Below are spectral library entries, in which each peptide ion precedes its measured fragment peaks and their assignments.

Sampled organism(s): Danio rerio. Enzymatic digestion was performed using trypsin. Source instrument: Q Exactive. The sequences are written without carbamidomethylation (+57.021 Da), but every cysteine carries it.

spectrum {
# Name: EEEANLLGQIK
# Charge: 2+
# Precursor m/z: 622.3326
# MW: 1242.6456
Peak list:
933.488;12
869.482;21
856.523;15 (y8)
834.415;20
785.489;15 (y7)
770.413;26
671.443;16 (y6)
668.284;15 (b6-18)
655.392;11
620.317;12
558.360;29 (y5)
556.320;16
445.275;39 (y4)
370.124;18 (b3-18)
311.138;23
299.169;12 (int ANL)
283.143;54
260.196;15 (y2)
259.092;11 (b2)
241.081;34 (b2-18)
231.097;22 (a2)
213.086;19
201.123;22
200.139;13
199.107;12
195.075;11
187.143;13
186.087;13 (int AN)
185.164;20
183.112;12
175.119;20
147.112;34 (y1)
136.075;59
130.086;16 (y1-17)
129.102;33 (y1-18)
120.081;47
110.071;20
102.055;38 (a1)
101.071;20 (imm. Q)
86.097;100 (imm. L/I)
}
Estimated confidence: near certain, 99%

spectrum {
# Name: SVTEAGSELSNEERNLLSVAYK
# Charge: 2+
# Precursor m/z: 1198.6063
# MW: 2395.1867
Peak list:
2087.046;34 (b20)
2015.990;43 (b19)
1987.996;31 (a19)
1980.036;20
1916.906;20 (b18)
1908.971;37 (y17)
1852.935;18
1851.955;16 (y16)
1829.886;61 (b17)
1801.882;16 (a17)
1716.789;22 (b16)
1636.869;22
1635.886;27 (y14)
1522.783;48 (y13)
1435.761;21 (y12)
1192.679;21 (y10)
1189.592;42 (parent-18^2)
1181.602;15
1105.549;35 (y20^2)
1089.511;17
1063.623;21 (y9)
990.504;29 (y18^2)
858.904;31 (b16^2)
849.901;15 (b16-18^2)
802.362;26 (b15^2)
743.320;20 (b8-18)
730.370;17
680.399;27 (y6)
567.314;78 (y5)
480.283;38 (y4)
470.225;17 (b5-18)
417.198;22 (b4)
399.189;23 (b4-18)
381.213;100 (y3)
310.176;86 (y2)
302.134;19 (int TEA)
288.154;20 (b3)
270.144;20 (b3-18)
231.097;24 (int TE)
187.108;35 (b2)
}
Estimated confidence: near certain, 99%